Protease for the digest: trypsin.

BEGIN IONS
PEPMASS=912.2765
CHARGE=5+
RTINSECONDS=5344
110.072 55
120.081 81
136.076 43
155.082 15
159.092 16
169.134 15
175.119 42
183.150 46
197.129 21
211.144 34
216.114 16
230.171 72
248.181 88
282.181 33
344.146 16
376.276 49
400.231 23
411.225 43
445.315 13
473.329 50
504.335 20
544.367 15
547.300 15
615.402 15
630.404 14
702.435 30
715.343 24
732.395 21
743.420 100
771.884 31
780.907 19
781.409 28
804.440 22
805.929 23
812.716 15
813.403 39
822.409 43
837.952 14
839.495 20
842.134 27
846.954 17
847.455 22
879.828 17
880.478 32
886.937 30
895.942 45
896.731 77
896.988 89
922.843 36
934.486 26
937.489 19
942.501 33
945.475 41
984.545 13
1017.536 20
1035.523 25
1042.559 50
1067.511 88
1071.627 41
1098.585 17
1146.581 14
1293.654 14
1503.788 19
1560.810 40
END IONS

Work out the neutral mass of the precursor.
4556.346 Da, which is the difference m/z − 1.00728 multiplied by 5.

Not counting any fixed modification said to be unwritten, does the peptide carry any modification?
Yes, the following: a TMT 6/10/11-plex tag on the N-terminus, oxidation on M6 and carbamidomethylation on C11.

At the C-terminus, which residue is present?
Arginine, symbol R.

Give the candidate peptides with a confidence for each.
(tmt)-VTTVSM(ox)GNPHC(cam)ITFVEDVAAVPLAEIGPLFEHHPVFPQR, confident

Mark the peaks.
743.420,y6
1067.511,b17²⁺
120.081,F immonium
230.171,intact tag
110.072,H immonium
1042.559,y18²⁺
183.150,internal PL-CO
895.942,b14²⁺
411.225,internal PLAE
822.409,b13²⁺
175.119,y1
945.475,b15²⁺
1560.810,y13
813.403,b13-H2O²⁺
211.144,internal PL
282.181,internal PLA
880.478,y7
771.884,b12²⁺
886.937,b14-H2O²⁺
781.409,y13²⁺ M+1
715.343,b11²⁺
400.231,y3
197.129,internal VP
1017.536,y8
780.907,y13²⁺
937.489,y16²⁺
1503.788,y12
344.146,internal VED
169.134,internal VP-CO
547.300,y4
155.082,internal GP
630.404,b4
1293.654,y10
1146.581,y9

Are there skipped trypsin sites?
It has none.

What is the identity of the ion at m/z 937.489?
The peak at m/z 937.489 belongs to y16²⁺, i.e. the last 16 residues (AEIGPLFEHHPVFPQR), charge 2+.

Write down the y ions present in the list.
y1, y3, y4, y6, y7, y8, y9, y10, y12, y13, y16 and y18.

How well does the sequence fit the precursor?
Theory gives m/z 912.2710; the error is then +6.0 ppm.